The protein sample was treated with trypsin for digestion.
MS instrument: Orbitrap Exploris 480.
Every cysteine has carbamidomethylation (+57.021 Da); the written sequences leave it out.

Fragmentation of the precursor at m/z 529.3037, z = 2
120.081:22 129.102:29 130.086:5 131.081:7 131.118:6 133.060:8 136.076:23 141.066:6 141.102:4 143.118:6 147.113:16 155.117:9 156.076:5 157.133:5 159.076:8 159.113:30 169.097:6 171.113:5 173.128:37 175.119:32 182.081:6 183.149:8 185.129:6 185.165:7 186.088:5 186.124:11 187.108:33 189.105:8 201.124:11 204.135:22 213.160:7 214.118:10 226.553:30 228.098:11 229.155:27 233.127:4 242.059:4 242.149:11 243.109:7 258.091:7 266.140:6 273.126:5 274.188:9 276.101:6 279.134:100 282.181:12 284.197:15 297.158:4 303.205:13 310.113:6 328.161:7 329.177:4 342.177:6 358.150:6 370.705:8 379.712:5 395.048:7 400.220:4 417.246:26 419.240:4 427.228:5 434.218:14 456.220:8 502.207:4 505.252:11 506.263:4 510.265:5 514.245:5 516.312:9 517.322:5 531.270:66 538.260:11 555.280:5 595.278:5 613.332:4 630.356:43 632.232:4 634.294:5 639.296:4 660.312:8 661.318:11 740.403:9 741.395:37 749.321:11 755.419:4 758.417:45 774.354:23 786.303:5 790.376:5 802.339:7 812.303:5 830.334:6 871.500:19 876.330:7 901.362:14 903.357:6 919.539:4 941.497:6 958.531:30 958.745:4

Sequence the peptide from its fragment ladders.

Since the precursor at m/z 529.3037 has charge 2+, its neutral mass is 1056.593 Da.

y series, C-terminal end first, starting from the mass of water plus a proton (19.018):
y1 147.113: +128.095 = K
y2 204.135: +57.022 = G
y3 303.205: +99.070 = V
y4 417.246: +114.041 = N
y5 516.312: +99.066 = V
y6 630.356: +114.044 = N
y7 758.417: +128.061 = Q
y8 871.500: +113.083 = L/I
y9 958.531: +87.031 = S
From the final y ion to the full peptide (MH+): 99.07 = V

Answer: the peptide is VSIQNVNVGK, with calculated mass 1056.593 Da. The mass differences alone cannot distinguish L from I.

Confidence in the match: 0.99
Annotated peaks:
129.102 y1-H2O
130.086 y1-NH3
147.113 y1
159.113 a2
169.097 b2-H2O
186.124 y2-H2O
187.108 b2
204.135 y2
282.181 b3-H2O
303.205 y3
328.161 NVN internal
342.177 QNV internal
379.712 y7++
400.220 y4-NH3
417.246 y4
427.228 NVNV internal
456.220 QNVN internal
516.312 y5
613.332 y6-NH3
630.356 y6
741.395 y7-NH3
758.417 y7
871.500 y8
941.497 y9-NH3
958.531 y9